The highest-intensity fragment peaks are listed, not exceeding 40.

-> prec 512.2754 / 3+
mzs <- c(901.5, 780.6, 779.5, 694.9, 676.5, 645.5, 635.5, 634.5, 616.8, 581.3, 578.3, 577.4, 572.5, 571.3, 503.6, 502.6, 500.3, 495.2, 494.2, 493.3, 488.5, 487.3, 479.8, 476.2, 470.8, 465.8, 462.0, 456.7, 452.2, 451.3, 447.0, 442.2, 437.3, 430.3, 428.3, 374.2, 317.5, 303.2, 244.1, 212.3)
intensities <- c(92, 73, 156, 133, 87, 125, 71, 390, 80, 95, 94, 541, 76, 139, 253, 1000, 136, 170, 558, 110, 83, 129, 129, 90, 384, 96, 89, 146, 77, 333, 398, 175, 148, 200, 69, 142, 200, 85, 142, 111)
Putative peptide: no reliable match
Measured neutral mass: 1533.804 Da

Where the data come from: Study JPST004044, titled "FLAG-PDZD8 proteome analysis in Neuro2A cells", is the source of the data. Sample organism: Mus musculus. Conditions of this sample: strain: Neuro2A; material: cells; extract: FLAG immunoprecipitate. Peptides were produced with trypsin as the protease. Measurements were performed with LTQ Orbitrap as the instrument. Expect fragment mass errors of up to 0.5 m/z.